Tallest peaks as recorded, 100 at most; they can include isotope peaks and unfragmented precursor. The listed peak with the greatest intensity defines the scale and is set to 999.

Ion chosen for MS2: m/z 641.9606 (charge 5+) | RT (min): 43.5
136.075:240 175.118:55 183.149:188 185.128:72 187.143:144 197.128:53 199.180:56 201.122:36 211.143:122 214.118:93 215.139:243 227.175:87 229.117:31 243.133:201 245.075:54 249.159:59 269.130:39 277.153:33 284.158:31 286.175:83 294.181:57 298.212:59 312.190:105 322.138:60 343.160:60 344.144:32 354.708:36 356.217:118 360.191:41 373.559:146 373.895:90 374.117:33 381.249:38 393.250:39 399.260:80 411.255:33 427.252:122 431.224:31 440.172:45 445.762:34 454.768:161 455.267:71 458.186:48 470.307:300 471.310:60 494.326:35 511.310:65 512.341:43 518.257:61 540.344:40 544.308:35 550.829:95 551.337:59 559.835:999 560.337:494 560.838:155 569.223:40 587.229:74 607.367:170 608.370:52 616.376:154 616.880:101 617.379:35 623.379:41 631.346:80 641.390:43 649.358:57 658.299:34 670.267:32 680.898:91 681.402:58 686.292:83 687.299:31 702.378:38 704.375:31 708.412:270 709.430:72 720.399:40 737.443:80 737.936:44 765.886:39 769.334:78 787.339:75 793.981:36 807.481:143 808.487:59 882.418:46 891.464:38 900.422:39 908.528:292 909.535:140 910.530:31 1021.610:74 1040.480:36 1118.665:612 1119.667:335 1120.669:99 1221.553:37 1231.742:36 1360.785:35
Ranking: {"GGVEDEVTLSAYITIALLEIPLTVTHPVVR": "confident"}
Modified residues: none
Molecular formula: C146H241N35O45
Precursor error: +0.6 ppm
Explained intensity: 89%
Species: Homo sapiens
Measured neutral mass: 3204.767 Da
Order taken from the database: G1-V3, S10-Y12, I13-A16, P27-V29
Marked peaks: y10++ (559.835), y10+ (1118.665), y10++ M+1 (560.337), y10+ M+1 (1119.667), y4+ (470.307), y8+ (908.528), y6+ (708.412), int. TL (215.139), immonium Y (136.075), int. LE (243.133), int. IP-CO (183.149), y5+ (607.367), y8++ (454.768), y10++ M+2 (560.838), y11++ (616.376), y10+++ (373.559), int. TL-CO (187.143), y7+ (807.481), y8+ M+1 (909.535), int. IP (211.143), int. ALLE (427.252), int. LLE (356.217), int. PLT (312.190), y11++ M+1 (616.880), y10+ M+2 (1120.669), y10-H2O++ (550.829), b3+ (214.118), y12++ (680.898), y10+++ M+1 (373.895), int. LL (227.175), b7+ (686.292), int. TIA (286.175), int. ITIA (399.260), y13++ (737.443), b8-H2O+ (769.334), b8+ (787.339), b6+ (587.229), y9+ (1021.610), int. IA (185.128), y8++ M+1 (455.267), y9++ (511.310), y4+ M+1 (471.310), b4+ (343.160), int. SAY (322.138), int. YI-CO (249.159), int. IAL (298.212), y7+ M+1 (808.487), y12++ M+1 (681.402), int. PLT-H2O (294.181), int. LL-CO (199.180), y1+ (175.118), int. ED (245.075), int. PV (197.128), y5+ M+1 (608.370), b5+ (458.186), b9-H2O+ (882.418), b5-H2O+ (440.172), b6-H2O+ (569.223), b9+ (900.422), b12+ (1221.553), b11-H2O+ (1040.480), y6++ (354.708), int. VT (201.122), y14++ (793.981), y11+ (1231.742), y11++ M+2 (617.379), y12+ (1360.785), a7+ (658.299), y8-H2O++ (445.762), int. YI (277.153), y11+++ (411.255), int. EDE (374.117), int. VED (344.144), b7+ M+1 (687.299), int. VE (229.117)

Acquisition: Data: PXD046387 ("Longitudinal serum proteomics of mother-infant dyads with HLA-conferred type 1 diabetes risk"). Sampled organism(s): Homo sapiens. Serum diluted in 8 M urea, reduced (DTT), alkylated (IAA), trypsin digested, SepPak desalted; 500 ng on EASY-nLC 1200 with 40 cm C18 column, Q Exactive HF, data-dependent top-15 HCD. Sample conditions: material: serum; clinical group: HLA-conferred type 1 diabetes risk; time: time of delivery. Protease used: trypsin. Which instrument and fragmentation? Q Exactive HF and HCD.